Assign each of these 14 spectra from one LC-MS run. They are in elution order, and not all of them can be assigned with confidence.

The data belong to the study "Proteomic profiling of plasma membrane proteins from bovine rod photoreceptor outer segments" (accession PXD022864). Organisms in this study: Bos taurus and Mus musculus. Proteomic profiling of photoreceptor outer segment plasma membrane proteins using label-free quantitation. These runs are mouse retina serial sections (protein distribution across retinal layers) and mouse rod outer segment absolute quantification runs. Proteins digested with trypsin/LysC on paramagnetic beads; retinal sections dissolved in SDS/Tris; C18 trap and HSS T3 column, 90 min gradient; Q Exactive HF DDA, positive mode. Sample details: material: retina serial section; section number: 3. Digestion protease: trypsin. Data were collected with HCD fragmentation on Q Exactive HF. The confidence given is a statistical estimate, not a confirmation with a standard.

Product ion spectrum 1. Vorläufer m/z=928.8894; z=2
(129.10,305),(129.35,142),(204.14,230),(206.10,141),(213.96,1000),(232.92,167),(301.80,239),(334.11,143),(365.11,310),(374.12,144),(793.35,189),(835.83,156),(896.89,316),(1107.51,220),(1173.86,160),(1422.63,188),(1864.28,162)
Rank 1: GEM(+15.99)TGEEGEKETETEGK - 0.90
Modified residues: oxidation on M3; Elemental formula: C72H117N19O36S; Stretches of unproven order: G1-M3, G5-E7, G8-K10, E11-E15, G16-K17
Fragment assignments:
- y1-H2O, 129.10
- y2, 204.14
- y10, 1107.51
- y7, 793.35
- y13, 1422.63
- b3, 334.11

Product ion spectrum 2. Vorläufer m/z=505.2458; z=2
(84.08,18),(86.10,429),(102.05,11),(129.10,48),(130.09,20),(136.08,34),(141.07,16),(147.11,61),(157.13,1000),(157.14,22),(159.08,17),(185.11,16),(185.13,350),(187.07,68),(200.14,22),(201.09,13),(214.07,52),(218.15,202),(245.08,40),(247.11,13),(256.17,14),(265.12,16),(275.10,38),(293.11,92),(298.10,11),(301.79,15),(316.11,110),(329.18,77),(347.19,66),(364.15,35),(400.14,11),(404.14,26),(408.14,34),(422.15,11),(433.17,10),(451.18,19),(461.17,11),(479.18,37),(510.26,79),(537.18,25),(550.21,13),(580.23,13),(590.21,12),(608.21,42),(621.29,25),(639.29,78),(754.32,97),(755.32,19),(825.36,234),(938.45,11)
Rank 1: ALADEYEAK - 0.99
Modified residues: none; Elemental formula: C44H68N10O17; Stretches of unproven order: none
Fragment assignments:
- a2, 157.13
- immonium L/I, 86.10
- b2, 185.13
- y7, 825.36
- y2, 218.15
- int. ADE, 316.11
- y6, 754.32
- int. EY, 293.11
- y4, 510.26
- y5, 639.29
- y3-H2O, 329.18
- int. AD, 187.07
- y3, 347.19
- y1, 147.11
- y1-H2O, 129.10
- int. DE, 245.08
- int. EY-H2O, 275.10
- int. ADEY, 479.18
- int. YEA, 364.15
- int. DEY, 408.14
- immonium Y, 136.08
- int. EYE-H2O, 404.14
- y5-H2O, 621.29
- int. DEYE, 537.18
- y2-H2O, 200.14
- y1-NH3, 130.09
- immonium K-NH3, 84.08
- int. AD-CO, 159.08
- int. EY-CO, 265.12
- b3, 256.17
- int. EA, 201.09
- int. ADE-H2O, 298.10
- immonium E, 102.05
- y8, 938.45
- int. EYE, 422.15

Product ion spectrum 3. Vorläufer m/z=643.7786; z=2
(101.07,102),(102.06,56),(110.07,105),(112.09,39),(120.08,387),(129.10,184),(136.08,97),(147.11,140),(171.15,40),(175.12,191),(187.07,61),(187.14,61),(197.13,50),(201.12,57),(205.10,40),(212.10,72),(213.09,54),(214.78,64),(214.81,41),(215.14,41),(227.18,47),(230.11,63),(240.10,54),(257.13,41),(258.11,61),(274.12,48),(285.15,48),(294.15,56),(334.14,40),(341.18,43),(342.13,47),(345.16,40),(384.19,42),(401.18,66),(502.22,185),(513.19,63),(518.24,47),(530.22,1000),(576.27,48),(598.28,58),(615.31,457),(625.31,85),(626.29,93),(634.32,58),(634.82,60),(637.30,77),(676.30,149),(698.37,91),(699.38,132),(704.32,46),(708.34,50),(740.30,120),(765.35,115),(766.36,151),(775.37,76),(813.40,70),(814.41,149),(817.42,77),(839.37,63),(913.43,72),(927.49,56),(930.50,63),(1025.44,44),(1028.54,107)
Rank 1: GGFGEVSAC(+57.02)QM(+15.99)K - 0.90
Modified residues: carbamidomethylation on C9 and oxidation on M11; Elemental formula: C52H83N15O19S2; Stretches of unproven order: G1-F3, G4-E5, S7-Q10
Fragment assignments:
- immonium F, 120.08
- y1-H2O, 129.10
- y6-CH4SO, 676.30
- y1, 147.11
- y6, 740.30
- immonium Q, 101.07
- y7-CH4SO, 775.37
- y7, 839.37
- immonium E, 102.06
- y2, 294.15
- y4-CH4SO, 518.24
- y9, 1025.44

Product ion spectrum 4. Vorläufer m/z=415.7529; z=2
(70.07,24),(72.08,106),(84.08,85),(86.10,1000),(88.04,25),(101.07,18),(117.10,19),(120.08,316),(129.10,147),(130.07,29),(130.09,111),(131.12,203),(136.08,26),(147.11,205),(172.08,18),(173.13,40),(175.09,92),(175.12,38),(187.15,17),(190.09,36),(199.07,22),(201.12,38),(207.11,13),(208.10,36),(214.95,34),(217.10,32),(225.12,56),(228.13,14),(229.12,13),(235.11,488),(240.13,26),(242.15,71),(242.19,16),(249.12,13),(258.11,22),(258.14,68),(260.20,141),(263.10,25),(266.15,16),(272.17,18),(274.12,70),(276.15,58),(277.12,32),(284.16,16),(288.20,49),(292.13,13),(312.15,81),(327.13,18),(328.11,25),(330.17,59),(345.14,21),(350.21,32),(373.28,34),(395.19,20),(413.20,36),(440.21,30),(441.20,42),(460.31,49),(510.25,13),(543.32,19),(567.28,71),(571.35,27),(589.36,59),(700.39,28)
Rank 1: LQESLLK - 0.70; LQESLIK - 0.30
The sequence fits with Ile and with Leu.
Fragment assignments (top candidate):
- immonium L/I, 86.10
- y1, 147.11
- y1-H2O, 129.10
- y2, 260.20
- y1-NH3, 130.09
- immonium K-NH3, 84.08
- int. ESL-H2O, 312.15
- b2, 242.15
- int. ESL, 330.17
- y5, 589.36
- b2-NH3, 225.12
- y4, 460.31
- b4-NH3, 441.20
- int. SL-CO, 173.13
- int. SL, 201.12
- y3, 373.28
- y6-H2O^2, 350.21
- b4-H2O, 440.21
- y6-NH3, 700.39
- y5-H2O, 571.35
- int. QE, 258.11
- int. QES, 345.14
- immonium Q, 101.07
- int. QES-H2O, 327.13
- y2-H2O, 242.19

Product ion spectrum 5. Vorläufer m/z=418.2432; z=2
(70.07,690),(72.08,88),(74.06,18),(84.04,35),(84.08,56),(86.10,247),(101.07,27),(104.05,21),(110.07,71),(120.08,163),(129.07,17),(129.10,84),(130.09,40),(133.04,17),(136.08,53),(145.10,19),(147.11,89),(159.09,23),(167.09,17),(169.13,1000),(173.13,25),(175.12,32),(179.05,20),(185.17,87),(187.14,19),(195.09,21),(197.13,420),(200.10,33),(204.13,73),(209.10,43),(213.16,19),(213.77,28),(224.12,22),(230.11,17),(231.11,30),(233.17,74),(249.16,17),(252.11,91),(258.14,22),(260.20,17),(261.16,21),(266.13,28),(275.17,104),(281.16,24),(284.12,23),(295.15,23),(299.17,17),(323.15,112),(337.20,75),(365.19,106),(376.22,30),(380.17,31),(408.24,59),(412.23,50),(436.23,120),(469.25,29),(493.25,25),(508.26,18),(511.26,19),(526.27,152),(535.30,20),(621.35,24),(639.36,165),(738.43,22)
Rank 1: VPLDVHR - 0.70
Fragment assignments:
- a2, 169.13
- immonium P, 70.07
- b2, 197.13
- immonium L/I, 86.10
- y5, 639.36
- y4, 526.27
- immonium V, 72.08
- immonium H, 110.07
- y1, 175.12
- y5-H2O, 621.35
- y2-NH3, 295.15
- y4-H2O, 508.26

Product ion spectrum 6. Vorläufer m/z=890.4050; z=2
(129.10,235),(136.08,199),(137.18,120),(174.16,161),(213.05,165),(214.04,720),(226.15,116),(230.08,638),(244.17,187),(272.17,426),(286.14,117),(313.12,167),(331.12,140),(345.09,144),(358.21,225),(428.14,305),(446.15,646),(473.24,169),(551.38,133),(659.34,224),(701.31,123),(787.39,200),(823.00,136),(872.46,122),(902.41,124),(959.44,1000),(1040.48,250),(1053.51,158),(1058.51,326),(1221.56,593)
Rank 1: DNTDIYVGDQSVDNPK - 0.99
Modified residues: none; Elemental formula: C74H114N20O31; Stretches of unproven order: D1-N2, S11-V12, P15-K16
Fragment assignments:
- y9, 959.44
- b4, 446.15
- b2, 230.08
- y11, 1221.56
- y10, 1058.51
- b4-H2O, 428.14
- y10-H2O, 1040.48
- y1-H2O, 129.10
- y3, 358.21
- y6, 659.34
- y7, 787.39
- immonium Y, 136.08
- y2, 244.17
- y4, 473.24
- b3-H2O, 313.12
- b2-NH3, 213.05
- b3, 331.12
- y8, 902.41
- y2-H2O, 226.15

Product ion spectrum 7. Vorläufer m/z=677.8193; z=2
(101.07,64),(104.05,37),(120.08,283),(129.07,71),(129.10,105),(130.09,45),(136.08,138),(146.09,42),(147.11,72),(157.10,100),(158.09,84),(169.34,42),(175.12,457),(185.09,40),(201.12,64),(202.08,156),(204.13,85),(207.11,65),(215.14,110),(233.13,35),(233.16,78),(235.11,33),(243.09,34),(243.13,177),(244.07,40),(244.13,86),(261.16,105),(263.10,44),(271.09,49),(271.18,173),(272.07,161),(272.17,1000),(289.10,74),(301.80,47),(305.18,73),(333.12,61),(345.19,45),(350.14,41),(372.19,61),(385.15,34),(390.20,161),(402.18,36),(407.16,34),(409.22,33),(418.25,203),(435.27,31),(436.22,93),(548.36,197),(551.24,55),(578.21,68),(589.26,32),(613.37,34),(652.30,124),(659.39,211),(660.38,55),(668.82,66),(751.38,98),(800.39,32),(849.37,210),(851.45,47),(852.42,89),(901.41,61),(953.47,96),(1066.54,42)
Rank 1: QC(+57.02)LTTVTDMTGK - 0.99
Modified residues: carbamidomethylation on C2; Elemental formula: C54H95N15O21S2; Stretches of unproven order: Q1-C2, T5-V6, T7-D8
Fragment assignments:
- b2-NH3, 272.07
- y6, 652.30
- y1-H2O, 129.10
- y9, 953.47
- y4, 436.22
- y8, 852.42
- y2, 204.13
- b2, 289.10
- y3, 305.18
- y1, 147.11
- p-H2O^2, 668.82
- a1, 101.07
- b8-H2O, 901.41
- b2-H2O, 271.09
- y1-NH3, 130.09
- y10, 1066.54
- immonium M, 104.05
- b3, 402.18
- b3-NH3, 385.15

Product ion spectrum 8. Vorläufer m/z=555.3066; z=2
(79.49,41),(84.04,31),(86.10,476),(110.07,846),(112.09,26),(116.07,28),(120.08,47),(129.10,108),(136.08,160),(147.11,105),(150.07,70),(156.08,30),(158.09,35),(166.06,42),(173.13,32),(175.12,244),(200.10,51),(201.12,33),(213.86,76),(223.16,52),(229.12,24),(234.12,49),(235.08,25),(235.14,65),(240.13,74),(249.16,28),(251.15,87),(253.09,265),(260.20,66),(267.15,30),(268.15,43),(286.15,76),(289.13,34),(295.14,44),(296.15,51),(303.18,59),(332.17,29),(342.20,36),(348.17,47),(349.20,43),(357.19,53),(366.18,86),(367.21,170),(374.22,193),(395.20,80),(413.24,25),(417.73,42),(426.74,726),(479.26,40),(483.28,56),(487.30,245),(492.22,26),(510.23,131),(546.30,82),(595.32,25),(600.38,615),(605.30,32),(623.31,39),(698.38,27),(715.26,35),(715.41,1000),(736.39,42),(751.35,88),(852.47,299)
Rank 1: GSLHDLLAQR - 0.99
Modified residues: none; Elemental formula: C47H80N16O15; Stretches of unproven order: G1-S2
Fragment assignments:
- y6, 715.41
- immonium H, 110.07
- y7^2, 426.74
- y5, 600.38
- immonium L/I, 86.10
- y7, 852.47
- int. HD, 253.09
- y4, 487.30
- y1, 175.12
- y3, 374.22
- a4, 367.21
- b5, 510.23
- int. LH, 251.15
- int. LHD, 366.18
- p-H2O^2, 546.30
- b4, 395.20
- y2-NH3, 286.15
- b3-H2O, 240.13
- y2, 303.18
- y8^2, 483.28
- y3-NH3, 357.19
- int. LH-CO, 223.16
- int. AQ, 200.10
- y7-H2O^2, 417.73
- b7, 736.39
- int. LHDL, 479.26
- b6, 623.31
- int. DLL, 342.20
- y1-NH3, 158.09
- int. SL, 201.12
- b6-H2O, 605.30
- int. SL-CO, 173.13
- immonium Q-NH3, 84.04
- y6-NH3, 698.38
- b5-H2O, 492.22
- immonium R-NH3, 112.09
- int. DLLA, 413.24
- a6, 595.32
- int. DL, 229.12

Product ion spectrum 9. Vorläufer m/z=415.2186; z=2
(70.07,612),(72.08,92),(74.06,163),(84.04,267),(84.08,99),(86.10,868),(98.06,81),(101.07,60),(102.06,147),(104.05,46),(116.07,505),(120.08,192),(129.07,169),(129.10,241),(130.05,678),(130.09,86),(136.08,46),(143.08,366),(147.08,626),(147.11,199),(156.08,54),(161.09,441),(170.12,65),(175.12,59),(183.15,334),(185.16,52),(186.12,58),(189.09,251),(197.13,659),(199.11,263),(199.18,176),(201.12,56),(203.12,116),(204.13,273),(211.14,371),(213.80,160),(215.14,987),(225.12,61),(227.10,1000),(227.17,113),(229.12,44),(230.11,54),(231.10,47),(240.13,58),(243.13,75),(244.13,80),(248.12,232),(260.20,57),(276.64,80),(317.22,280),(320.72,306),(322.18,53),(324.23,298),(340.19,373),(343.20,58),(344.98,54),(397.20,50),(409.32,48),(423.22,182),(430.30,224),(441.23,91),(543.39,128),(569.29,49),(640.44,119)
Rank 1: EIPELTQ - 0.85
Modified residues: none; Elemental formula: C36H60N8O14; Stretches of unproven order: E1-I2, E4-L5
Fragment assignments:
- a2, 215.14
- immonium L/I, 86.10
- y1-NH3, 130.05
- y1, 147.08
- immonium P, 70.07
- b3, 340.19
- immonium E-H2O, 84.04
- y2, 248.12
- y1-H2O, 129.07
- immonium T, 74.06
- a1, 102.06
- int. PELT, 441.23
- b2, 243.13
- b2-H2O, 225.12
- immonium Q, 101.07
- y3-H2O, 343.20
- y2-H2O, 230.11
- b3-H2O, 322.18
- y5-H2O, 569.29
- y2-NH3, 231.10

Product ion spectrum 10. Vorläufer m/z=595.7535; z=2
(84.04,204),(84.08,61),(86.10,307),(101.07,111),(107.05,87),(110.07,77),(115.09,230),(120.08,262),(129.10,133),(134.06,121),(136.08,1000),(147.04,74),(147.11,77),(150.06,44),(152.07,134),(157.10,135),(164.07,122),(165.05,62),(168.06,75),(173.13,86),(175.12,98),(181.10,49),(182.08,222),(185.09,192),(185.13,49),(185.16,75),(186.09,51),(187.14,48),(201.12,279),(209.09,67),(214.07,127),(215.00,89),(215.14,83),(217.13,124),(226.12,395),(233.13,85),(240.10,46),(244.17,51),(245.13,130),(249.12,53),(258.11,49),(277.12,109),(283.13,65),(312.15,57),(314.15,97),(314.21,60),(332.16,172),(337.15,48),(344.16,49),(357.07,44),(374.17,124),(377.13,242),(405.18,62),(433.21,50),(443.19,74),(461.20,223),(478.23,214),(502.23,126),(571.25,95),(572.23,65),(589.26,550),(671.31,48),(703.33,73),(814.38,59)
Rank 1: YSM(+15.99)DSLSSER - 0.60
Fragment assignments:
- immonium Y, 136.08
- immonium L/I, 86.10
- y4-NH3, 461.20
- y4, 478.23
- immonium E-H2O, 84.04
- y3-NH3, 374.17
- y1, 175.12

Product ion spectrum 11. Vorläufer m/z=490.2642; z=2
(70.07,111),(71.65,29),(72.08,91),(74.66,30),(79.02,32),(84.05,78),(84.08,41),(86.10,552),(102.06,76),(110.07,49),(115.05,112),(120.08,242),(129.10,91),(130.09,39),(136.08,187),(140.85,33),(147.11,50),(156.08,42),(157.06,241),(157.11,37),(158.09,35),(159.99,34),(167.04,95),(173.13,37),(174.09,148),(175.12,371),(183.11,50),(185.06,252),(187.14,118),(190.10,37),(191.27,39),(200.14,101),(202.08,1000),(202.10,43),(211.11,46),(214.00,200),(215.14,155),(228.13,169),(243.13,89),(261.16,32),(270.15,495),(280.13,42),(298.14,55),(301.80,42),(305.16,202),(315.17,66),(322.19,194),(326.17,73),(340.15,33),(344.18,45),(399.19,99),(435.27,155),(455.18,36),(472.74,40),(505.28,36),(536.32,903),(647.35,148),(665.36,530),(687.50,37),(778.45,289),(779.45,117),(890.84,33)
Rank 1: SNLETIFR - 0.99
Modified residues: none; Elemental formula: C43H70N12O14; Stretches of unproven order: S1-N2
Fragment assignments:
- b2, 202.08
- y4, 536.32
- immonium L/I, 86.10
- y5, 665.36
- y1, 175.12
- y6, 778.45
- b2-NH3, 185.06
- immonium F, 120.08
- y2-NH3, 305.16
- y2, 322.19
- int. NL, 228.13
- y3, 435.27
- int. TI, 215.14
- y5-H2O, 647.35
- a2, 174.09
- int. TI-CO, 187.14
- int. NL-CO, 200.14
- int. LE, 243.13
- immonium E-H2O, 84.05
- immonium E, 102.06
- int. LET-H2O, 326.17
- b3, 315.17
- b3-NH3, 298.14
- int. LET, 344.18
- y1-NH3, 158.09
- int. IF, 261.16

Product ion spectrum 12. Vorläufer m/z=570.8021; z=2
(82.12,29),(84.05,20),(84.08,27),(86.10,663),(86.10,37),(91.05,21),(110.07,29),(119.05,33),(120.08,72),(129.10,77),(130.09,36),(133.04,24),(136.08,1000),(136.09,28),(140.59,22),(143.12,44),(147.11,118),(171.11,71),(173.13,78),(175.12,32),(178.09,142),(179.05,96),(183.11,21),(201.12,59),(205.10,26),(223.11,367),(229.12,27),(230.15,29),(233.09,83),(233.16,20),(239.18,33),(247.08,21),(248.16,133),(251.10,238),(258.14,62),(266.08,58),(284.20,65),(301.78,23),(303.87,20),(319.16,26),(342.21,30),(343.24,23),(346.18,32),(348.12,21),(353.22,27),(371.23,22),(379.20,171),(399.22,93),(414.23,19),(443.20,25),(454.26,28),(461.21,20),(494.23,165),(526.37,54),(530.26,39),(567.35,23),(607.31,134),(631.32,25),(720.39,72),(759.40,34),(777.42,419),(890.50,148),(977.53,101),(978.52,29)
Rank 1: YSIGLLDMTK - 0.99
Modified residues: none; Elemental formula: C51H85N11O16S; Stretches of unproven order: none
Fragment assignments:
- immonium Y, 136.08
- immonium L/I, 86.10
- y7, 777.42
- a2, 223.11
- b2, 251.10
- y3, 379.20
- y4, 494.23
- y8, 890.50
- y5, 607.31
- y2, 248.16
- y1, 147.11
- y9, 977.53
- int. GLLD, 399.22
- b2-H2O, 233.09
- int. SI-CO, 173.13
- y1-H2O, 129.10
- y6, 720.39
- int. IG, 171.11
- int. IGL, 284.20
- int. SIG, 258.14
- int. SI, 201.12
- int. IG-CO, 143.12
- y1-NH3, 130.09
- y7-H2O, 759.40
- b3-H2O, 346.18
- y2-H2O, 230.15
- int. LD, 229.12
- immonium K-NH3, 84.08
- int. SIGL, 371.23
- int. DM, 247.08
- int. SI-H2O, 183.11
- int. DMT, 348.12
- int. LDMT, 461.21

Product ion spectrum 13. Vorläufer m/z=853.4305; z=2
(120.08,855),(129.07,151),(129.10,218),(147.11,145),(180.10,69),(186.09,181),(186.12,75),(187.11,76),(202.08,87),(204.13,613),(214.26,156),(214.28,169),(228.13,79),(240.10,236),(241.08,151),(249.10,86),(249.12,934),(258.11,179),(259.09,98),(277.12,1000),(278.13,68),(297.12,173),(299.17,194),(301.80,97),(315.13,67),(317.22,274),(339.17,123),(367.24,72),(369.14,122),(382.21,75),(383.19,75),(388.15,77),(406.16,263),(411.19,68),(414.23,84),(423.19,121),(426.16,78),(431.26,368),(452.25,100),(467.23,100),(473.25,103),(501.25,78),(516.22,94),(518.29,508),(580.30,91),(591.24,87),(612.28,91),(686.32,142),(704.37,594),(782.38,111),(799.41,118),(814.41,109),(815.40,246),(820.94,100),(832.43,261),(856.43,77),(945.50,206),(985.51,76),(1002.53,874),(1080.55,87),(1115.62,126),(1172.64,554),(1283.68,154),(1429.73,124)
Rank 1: FEEQGLGLQWSNIGK - 0.99
Modified residues: none; Elemental formula: C77H116N20O24; Stretches of unproven order: F1-E2, G7-L8
Fragment assignments:
- b2, 277.12
- a2, 249.12
- y9, 1002.53
- immonium F, 120.08
- y2, 204.13
- y6, 704.37
- y11, 1172.64
- y5, 518.29
- y4, 431.26
- y3, 317.22
- b3, 406.16
- y7, 832.43
- y7-NH3, 815.40
- int. EQ-H2O, 240.10
- y1-H2O, 129.10
- int. QGL, 299.17
- int. EQ, 258.11
- int. EQG-H2O, 297.12
- y12-NH3, 1283.68
- int. EE-H2O, 241.08
- y1, 147.11
- y10, 1115.62
- y13, 1429.73
- y7-H2O, 814.41
- int. EE, 259.09
- int. QWSN, 516.22
- int. SN, 202.08
- b5, 591.24
- y4-NH3, 414.23
- int. NI, 228.13
- b3-H2O, 388.15
- y2-NH3, 187.11
- y9-NH3, 985.51
- y2-H2O, 186.12
- int. EQG, 315.13

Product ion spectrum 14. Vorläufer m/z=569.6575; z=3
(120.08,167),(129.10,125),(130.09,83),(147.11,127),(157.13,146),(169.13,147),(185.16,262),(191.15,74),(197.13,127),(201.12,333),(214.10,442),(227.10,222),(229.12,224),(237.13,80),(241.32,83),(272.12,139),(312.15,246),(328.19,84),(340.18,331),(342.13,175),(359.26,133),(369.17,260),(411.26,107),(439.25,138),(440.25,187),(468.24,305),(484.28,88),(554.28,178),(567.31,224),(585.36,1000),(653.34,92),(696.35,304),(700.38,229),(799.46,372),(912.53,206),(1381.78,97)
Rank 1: VEPVDGVVLVDPELVK - 0.99
Modified residues: none; Elemental formula: C78H131N17O25; Stretches of unproven order: V1-E2, V4-V7, P12-E13, L14-V15
Fragment assignments:
- y5, 585.36
- y7, 799.46
- a2, 201.12
- int. PEL, 340.18
- int. PVDGV, 468.24
- b7, 696.35
- int. PVDG, 369.17
- int. PVD, 312.15
- y6, 700.38
- int. PVDGVV, 567.31
- b2, 229.12
- int. EP, 227.10
- y8, 912.53
- int. DPE, 342.13
- int. PV-CO, 169.13
- int. VDG, 272.12
- int. PELV, 439.25
- y3, 359.26
- int. PV, 197.13
- y1, 147.11
- y1-H2O, 129.10
- y13, 1381.78
- y1-NH3, 130.09